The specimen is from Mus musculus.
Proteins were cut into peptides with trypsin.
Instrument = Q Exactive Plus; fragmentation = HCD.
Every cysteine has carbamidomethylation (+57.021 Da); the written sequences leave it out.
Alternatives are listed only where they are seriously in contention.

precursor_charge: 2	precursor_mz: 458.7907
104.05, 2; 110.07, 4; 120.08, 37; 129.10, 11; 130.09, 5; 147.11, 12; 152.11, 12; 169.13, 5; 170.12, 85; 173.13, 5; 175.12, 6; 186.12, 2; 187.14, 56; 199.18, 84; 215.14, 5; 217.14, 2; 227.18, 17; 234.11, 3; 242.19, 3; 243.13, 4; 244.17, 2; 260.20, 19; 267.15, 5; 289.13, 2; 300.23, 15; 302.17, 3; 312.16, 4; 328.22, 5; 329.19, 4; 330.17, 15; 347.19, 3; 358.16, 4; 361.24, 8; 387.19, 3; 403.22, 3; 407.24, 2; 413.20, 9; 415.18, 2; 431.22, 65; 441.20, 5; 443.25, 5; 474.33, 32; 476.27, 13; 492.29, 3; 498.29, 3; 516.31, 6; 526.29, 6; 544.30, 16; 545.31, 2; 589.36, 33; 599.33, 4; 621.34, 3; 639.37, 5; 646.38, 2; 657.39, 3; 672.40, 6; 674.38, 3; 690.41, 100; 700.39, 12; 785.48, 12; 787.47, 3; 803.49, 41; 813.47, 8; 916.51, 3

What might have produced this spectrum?
#1 ILTDK[hydroxyisobutyryl]LK, 90%

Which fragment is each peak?
690.41 = y5, 199.18 = a2, 431.22 = internal-TDK[hydroxyisobutyryl], 187.14 = internal-LT-CO, 803.49 = y6, 589.36 = y4, 474.33 = y3, 260.20 = y2, 227.18 = b2, 544.30 = internal-LTDK[hydroxyisobutyryl], 330.17 = internal-DK[hydroxyisobutyryl], 300.23 = a3, 147.11 = y1, 785.48 = y6-H2O, 129.10 = y1-H2O, 413.20 = internal-TDK[hydroxyisobutyryl]-H2O, 672.40 = y5-H2O, 130.09 = y1-NH3, 328.22 = b3, 443.25 = b4, 639.37 = b5-H2O, 215.14 = internal-LT, 242.19 = y2-H2O, 302.17 = internal-DK[hydroxyisobutyryl]-CO, 657.39 = b5

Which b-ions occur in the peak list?
b2, b3, b4 and b5.

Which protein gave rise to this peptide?
Tropomyosin alpha-3 chain (Tpm3, P21107), residues 228 to 234; it is shared, with other genes numbering 1.

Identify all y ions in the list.
y1, y2, y3, y4, y5 and y6.